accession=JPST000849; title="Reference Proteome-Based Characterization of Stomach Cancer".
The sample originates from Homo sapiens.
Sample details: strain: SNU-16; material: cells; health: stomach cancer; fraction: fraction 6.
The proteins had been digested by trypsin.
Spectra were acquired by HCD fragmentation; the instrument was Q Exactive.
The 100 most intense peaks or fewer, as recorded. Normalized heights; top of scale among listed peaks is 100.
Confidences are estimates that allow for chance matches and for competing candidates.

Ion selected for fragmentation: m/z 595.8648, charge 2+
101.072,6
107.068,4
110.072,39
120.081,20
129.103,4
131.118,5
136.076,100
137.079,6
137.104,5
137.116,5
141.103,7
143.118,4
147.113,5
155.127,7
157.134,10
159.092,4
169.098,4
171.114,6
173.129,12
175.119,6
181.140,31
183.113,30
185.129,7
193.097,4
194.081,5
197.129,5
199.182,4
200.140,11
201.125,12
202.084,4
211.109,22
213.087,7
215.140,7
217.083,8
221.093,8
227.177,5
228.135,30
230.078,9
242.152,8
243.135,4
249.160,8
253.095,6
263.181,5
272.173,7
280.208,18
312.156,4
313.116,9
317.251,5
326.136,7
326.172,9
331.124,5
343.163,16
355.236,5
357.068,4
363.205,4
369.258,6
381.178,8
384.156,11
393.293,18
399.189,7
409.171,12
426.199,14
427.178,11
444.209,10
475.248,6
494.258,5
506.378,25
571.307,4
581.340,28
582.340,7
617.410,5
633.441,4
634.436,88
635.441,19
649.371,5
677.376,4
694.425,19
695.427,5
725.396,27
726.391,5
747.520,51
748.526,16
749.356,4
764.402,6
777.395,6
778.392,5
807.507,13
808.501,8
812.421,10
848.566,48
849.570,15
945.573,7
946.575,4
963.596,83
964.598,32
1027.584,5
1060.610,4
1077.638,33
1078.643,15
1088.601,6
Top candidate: LNDTIQLLVR[Label:13C(6)]
Match confidence: very high, 99%
Elemental formula: C46[13C]6H93N15O16
Theoretical neutral mass: 1189.7126 Da
Precursor mass error: +2.1 ppm
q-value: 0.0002
From protein: E3 ubiquitin-protein ligase UHRF1 (UHRF1, Q96T88)
Precursor neutral mass: 1189.715 Da
Residues the ladder does not order: none
Peaks accounted for: 634.436: y5 | 963.596: y8 | 747.520: y6 | 848.566: y7 | 1077.638: y9 | 964.598: y8+i | 181.140: y1 | 228.135: b2 | 506.378: y4 | 211.109: b2-NH3 | 635.441: y5+i | 280.208: y2 | 393.293: y3 | 343.163: b3 | 748.526: y6+i | 849.570: y7+i | 1078.643: y9+i | 426.199: b4-H2O | 200.140: a2 | 444.209: b4 | 230.078: internal ND | 313.116: internal NDT-H2O | 242.152: internal IQ | 217.083: internal DT | 326.136: b3-NH3 | 215.140: internal TI | 101.072: imm. Q | 617.410: y5-NH3 | 331.124: internal NDT | 263.181: y2-NH3 | 227.177: internal LL | 355.236: internal IQL | 197.129: internal TI-H2O | 1060.610: y9-NH3 | 202.084: internal ND-CO | 199.182: internal LL-CO